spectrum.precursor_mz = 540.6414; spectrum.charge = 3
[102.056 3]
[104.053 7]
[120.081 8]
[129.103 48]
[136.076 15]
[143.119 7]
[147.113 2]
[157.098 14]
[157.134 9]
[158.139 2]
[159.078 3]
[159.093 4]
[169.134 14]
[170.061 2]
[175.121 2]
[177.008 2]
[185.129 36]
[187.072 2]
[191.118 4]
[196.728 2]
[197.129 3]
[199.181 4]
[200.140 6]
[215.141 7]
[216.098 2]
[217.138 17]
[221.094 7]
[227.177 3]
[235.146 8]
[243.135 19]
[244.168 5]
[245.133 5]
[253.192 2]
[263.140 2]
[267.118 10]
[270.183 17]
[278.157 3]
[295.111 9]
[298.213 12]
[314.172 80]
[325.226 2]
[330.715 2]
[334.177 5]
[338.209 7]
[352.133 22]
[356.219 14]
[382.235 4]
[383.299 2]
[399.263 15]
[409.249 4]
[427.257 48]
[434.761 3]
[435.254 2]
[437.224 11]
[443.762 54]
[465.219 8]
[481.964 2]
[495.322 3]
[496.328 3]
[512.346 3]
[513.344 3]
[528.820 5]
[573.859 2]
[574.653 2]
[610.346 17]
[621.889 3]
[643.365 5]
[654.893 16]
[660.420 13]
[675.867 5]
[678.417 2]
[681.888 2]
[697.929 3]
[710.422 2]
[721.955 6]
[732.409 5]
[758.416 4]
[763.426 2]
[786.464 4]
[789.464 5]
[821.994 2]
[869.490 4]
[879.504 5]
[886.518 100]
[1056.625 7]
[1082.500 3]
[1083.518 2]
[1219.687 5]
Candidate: GVLMYGIPEFRLPK
Posterior probability: 0.99
Elemental formula: C77H122N18O18S
Calculated mass: 1618.8905 Da
Precursor error: +7.3 ppm
Cleavages seen: 9 of 13
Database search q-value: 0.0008
Measured neutral mass: 1618.902 Da
Peak labels: 147.113 [y1 +K], 244.168 [y2 +P], 660.420 [y5 +FRL], 330.715 [y5²⁺], 789.464 [y6 +E], 886.518 [y7 +P], 443.762 [y7²⁺], 1056.625 [y9 +GI], 528.820 [y9²⁺], 1219.687 [y10 +Y], 610.346 [y10²⁺], 675.867 [y11²⁺ +M], 732.409 [y12²⁺ +L], 157.098 [b2 +GV], 270.183 [b3 +L], 496.328 [y4-NH3], 869.490 [y7-NH3], 434.761 [y7-H2O²⁺], 435.254 [y7-NH3²⁺], 129.103 [a2], 217.138 [internal-LM-CO], 221.094 [internal-YG], 245.133 [internal-LM], 267.118 [internal-MY-CO], 295.111 [internal-MY], 334.177 [internal-YGI], 352.133 [internal-MYG], 465.219 [internal-LMYG], 102.056 [immonium E], 104.053 [immonium M], 120.081 [immonium F], 136.076 [immonium Y]

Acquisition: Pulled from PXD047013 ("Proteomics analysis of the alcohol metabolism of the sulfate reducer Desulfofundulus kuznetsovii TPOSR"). Sampled organism(s): Desulfofundulus sp. TPOSR. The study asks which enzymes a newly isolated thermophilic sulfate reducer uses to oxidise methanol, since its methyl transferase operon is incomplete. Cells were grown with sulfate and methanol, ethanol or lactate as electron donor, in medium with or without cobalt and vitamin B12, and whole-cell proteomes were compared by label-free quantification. Sample conditions: strain: TPOSR (DSM 110707); genome: GCF_011393055.1; material: cells; treatment: lactate (20 mM) as electron donor; time: mid-exponential phase. Protein digestion was performed with trypsin. Tandem mass spectra were obtained on Orbitrap Exploris 480 by means of HCD fragmentation.